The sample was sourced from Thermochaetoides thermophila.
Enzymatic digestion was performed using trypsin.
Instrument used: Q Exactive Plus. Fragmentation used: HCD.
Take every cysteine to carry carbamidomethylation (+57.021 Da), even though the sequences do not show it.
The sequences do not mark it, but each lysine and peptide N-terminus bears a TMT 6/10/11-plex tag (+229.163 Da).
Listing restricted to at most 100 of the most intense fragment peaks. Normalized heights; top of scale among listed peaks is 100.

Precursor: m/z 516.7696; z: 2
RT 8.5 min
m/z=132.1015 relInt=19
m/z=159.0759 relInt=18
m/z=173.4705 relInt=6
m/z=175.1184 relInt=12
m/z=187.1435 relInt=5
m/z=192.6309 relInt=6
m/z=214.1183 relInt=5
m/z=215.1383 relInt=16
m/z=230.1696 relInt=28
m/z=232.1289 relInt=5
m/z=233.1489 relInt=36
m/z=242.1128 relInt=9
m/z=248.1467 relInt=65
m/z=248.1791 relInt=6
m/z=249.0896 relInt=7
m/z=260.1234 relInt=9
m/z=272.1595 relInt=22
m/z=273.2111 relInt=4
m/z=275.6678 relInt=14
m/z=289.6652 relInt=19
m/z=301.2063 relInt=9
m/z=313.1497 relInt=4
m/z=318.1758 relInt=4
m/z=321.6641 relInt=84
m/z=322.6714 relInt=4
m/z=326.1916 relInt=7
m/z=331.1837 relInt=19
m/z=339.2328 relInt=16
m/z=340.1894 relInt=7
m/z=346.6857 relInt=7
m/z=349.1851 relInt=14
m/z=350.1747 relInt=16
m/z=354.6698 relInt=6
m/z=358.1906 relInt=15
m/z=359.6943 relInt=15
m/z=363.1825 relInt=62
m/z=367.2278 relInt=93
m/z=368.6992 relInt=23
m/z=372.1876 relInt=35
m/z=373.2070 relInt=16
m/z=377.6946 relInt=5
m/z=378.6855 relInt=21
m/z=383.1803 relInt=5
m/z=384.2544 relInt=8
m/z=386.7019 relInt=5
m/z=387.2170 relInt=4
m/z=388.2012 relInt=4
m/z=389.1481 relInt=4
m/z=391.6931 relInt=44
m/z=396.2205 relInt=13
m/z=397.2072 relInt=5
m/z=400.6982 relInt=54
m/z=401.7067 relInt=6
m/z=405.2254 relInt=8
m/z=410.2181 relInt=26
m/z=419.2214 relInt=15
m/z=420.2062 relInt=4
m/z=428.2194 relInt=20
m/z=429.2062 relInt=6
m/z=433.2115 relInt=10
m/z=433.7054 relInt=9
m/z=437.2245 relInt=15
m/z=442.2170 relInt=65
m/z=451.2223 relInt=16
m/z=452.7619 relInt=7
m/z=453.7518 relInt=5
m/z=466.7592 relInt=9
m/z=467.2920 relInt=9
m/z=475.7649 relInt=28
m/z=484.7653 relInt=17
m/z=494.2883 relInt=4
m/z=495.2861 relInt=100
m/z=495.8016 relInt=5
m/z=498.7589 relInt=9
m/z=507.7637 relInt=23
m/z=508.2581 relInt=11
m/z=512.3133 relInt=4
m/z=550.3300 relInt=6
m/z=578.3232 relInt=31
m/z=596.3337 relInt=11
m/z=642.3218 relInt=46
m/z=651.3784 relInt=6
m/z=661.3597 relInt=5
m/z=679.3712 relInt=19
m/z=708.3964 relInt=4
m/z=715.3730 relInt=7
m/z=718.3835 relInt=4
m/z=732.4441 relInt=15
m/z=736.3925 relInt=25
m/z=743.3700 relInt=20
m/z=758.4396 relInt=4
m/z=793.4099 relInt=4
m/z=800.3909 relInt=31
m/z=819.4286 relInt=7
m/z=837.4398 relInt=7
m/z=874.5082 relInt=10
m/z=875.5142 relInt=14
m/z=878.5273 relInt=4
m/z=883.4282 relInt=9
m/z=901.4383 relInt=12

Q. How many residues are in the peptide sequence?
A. Residue count: 7.

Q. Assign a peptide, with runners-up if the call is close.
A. HQM(ox)TGTL
Match confidence: secure, 99%
Alternatives: none in contention

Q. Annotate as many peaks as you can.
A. 495.2861: b2 | 367.2278: b1 | 442.2170: b6-H2O²⁺ | 363.1825: b4-H2O²⁺ | 400.6982: b5²⁺ | 642.3218: b3 | 391.6931: b5-H2O²⁺ | 233.1489: y2 | 372.1876: b4²⁺ | 800.3909: b5 | 578.3232: b3-CH4SO | 230.1696: intact tag | 736.3925: b5-CH4SO | 507.7637: parent-H2O²⁺ | 272.1595: y3-H2O | 743.3700: b4 | 132.1015: y1 | 679.3712: b4-CH4SO | 159.0759: TG internal | 451.2223: b6²⁺ | 339.2328: a1 | 373.2070: y4-H2O | 215.1383: y2-H2O | 901.4383: b6 | 508.2581: parent-NH3²⁺ | 242.1128: TGT-H2O internal | 883.4282: b6-H2O | 467.2920: a2 | 260.1234: TGT internal | 837.4398: b6-CH4SO | 715.3730: a4 | 249.0896: M(ox)T internal